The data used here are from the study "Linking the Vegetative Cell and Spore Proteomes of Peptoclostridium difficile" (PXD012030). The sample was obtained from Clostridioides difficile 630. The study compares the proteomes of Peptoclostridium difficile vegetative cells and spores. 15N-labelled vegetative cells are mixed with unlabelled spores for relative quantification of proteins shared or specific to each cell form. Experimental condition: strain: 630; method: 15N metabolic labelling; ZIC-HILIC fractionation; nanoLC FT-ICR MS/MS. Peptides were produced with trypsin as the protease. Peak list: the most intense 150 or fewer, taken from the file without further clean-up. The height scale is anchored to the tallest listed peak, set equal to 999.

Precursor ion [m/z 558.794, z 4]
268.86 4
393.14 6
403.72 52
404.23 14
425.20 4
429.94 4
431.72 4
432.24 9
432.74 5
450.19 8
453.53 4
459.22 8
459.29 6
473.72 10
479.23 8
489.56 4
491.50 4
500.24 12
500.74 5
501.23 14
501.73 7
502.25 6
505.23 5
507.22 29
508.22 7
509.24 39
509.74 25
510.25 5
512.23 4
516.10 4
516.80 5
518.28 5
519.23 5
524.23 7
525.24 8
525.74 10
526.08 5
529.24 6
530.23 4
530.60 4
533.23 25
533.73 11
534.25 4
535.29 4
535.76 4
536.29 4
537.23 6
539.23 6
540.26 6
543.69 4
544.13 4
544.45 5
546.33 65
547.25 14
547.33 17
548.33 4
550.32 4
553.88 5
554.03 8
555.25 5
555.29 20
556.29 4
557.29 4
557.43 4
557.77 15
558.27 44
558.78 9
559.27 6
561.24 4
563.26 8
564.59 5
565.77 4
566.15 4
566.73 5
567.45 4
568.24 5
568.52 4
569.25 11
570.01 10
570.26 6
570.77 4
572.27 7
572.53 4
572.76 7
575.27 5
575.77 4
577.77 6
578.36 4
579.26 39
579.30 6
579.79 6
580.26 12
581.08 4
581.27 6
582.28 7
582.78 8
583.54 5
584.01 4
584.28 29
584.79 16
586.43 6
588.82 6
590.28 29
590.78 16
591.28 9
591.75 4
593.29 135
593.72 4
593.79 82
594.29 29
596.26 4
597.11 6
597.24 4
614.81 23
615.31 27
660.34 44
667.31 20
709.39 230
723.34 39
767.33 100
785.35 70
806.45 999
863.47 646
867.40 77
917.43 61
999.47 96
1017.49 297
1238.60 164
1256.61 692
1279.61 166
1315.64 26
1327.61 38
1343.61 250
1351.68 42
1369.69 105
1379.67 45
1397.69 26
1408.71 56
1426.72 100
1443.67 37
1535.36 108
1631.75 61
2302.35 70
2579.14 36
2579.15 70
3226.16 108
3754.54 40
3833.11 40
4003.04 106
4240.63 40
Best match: HEVIHTNDAPAALGPYSQAIK (90%)
Mods: none; Elemental formula: C99H154N28O31; Intensity explained: 63%; Species: Clostridioides difficile; Observed mass: 2231.147 Da
Explained peaks: y7²⁺ at 403.72 | y7²⁺+i at 404.23 | y8²⁺ at 432.24 | y8²⁺+i at 432.74 | y4 at 459.29 | b8²⁺ at 473.72 | b9-H2O²⁺ at 500.24 | b9-H2O²⁺+i at 500.74 | b9²⁺ at 509.24 | b9²⁺+i at 509.74 | b9²⁺+2i at 510.25 | y5 at 546.33 | internal PYSQA at 547.25 | y5+i at 547.33 | y5+2i at 548.33 | b11-H2O²⁺ at 584.28 | b11-H2O²⁺+i at 584.79 | b11²⁺ at 593.29 | b11²⁺+i at 593.79 | b11²⁺+2i at 594.29 | internal PYSQAI at 660.34 | y6 at 709.39 | y7 at 806.45 | y8 at 863.47 | b9-H2O at 999.47 | b9 at 1017.49 | b12-H2O at 1238.60 | b12 at 1256.61 | b13-H2O at 1351.68 | b13 at 1369.69 | b14-H2O at 1408.71 | b14 at 1426.72